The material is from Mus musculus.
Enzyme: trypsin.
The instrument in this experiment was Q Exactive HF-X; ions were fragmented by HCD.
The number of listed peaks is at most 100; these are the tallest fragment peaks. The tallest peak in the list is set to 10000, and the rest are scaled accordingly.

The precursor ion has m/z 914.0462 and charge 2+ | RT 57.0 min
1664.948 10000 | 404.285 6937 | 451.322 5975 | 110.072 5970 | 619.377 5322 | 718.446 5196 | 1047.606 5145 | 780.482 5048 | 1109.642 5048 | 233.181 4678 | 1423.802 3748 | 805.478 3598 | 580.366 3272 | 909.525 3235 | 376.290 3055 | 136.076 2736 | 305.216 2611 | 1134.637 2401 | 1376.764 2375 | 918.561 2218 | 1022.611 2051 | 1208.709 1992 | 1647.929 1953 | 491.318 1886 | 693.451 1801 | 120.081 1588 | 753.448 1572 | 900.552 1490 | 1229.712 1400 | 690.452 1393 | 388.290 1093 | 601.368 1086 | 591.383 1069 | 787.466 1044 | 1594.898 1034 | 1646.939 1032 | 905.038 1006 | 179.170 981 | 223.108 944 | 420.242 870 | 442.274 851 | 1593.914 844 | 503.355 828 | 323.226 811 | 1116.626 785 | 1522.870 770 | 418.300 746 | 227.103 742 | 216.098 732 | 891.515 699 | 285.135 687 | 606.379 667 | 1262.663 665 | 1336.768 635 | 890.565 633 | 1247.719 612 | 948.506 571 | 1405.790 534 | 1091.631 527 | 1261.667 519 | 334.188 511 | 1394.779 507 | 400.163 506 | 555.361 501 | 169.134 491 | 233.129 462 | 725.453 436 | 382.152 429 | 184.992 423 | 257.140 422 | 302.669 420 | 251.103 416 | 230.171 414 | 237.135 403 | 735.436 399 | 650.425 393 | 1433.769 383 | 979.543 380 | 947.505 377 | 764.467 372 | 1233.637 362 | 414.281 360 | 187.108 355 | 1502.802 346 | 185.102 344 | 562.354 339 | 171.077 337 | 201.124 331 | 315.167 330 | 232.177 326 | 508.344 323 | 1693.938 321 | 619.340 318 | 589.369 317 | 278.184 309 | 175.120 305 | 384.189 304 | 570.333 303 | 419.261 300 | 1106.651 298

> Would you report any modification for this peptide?
Yes: a TMTpro tag on the N-terminus and a TMTpro tag on K11.

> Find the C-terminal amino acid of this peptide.
Lysine, i.e. K.

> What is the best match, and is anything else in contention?
[TMTpro]-VSQVSLESLEK[TMTpro]
Probability: 0.99
Other candidates: -

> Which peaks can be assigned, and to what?
187.108 is int. VS, 201.124 is int. SL, 216.098 is int. SQ, 305.216 is tag ion, 315.167 is int. SQV, 376.290 is a1, 404.285 is b1, 451.322 is y1, 491.318 is b2, 562.354 is y2-18, 580.366 is y2, 591.383 is a3, 601.368 is b3-18, 619.377 is b3, 690.452 is a4, 693.451 is y3, 718.446 is b4, 780.482 is y4, 787.466 is b5-18, 805.478 is b5, 890.565 is a6, 891.515 is y5-18, 900.552 is b6-18, 905.038 is prec-18^2, 909.525 is y5, 918.561 is b6, 1022.611 is y6, 1047.606 is b7, 1091.631 is y7-18, 1109.642 is y7, 1116.626 is b8-18, 1134.637 is b8, 1208.709 is y8, 1229.712 is b9-18, 1247.719 is b9, 1336.768 is y9, 1376.764 is b10, 1405.790 is y10-18, 1423.802 is y10